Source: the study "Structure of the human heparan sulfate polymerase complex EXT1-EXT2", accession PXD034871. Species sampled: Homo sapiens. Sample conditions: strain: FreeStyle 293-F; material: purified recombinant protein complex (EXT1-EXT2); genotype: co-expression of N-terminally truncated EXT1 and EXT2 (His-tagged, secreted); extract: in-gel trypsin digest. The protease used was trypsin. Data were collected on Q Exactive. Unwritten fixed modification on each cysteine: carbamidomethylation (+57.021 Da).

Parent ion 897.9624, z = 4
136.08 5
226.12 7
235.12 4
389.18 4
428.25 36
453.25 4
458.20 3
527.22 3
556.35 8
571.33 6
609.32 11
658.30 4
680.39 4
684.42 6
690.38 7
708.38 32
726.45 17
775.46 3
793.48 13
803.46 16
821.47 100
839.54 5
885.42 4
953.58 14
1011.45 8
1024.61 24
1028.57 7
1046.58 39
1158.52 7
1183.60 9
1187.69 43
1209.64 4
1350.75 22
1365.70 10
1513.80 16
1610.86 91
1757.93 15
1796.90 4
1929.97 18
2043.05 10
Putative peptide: HPGGLFVLPQYSSYLGDFPYYYANLGLKPPSK (prob. 99%)
Chemical formula: C174H246N38O45; Calculated monoisotopic mass: 3587.8129 Da; Error: +2.1 ppm; Source protein: Exostosin-1 (EXT1, Q16394); Position in protein: 448-479; Taxon: Homo sapiens; Neutral mass: 3587.820 Da
Assignments: y4 428.25, y5 556.35, y7 726.45, y8 839.54, y9 953.58, y10 1024.61, y11 1187.69, y12 1350.75, y13 1513.80, y14 1610.86, y15 1757.93, y17 1929.97, y18 2043.05, b2 235.12, b6 609.32, b7 708.38, b8 821.47, b10 1046.58, b11 1209.64, b7-H2O 690.38, b8-H2O 803.46, b10-H2O 1028.57, b13-H2O 1365.70, a7 680.39, a8 793.48, internal PQ 226.12, internal PQY 389.18, internal PGGLFV 571.33, imm Y 136.08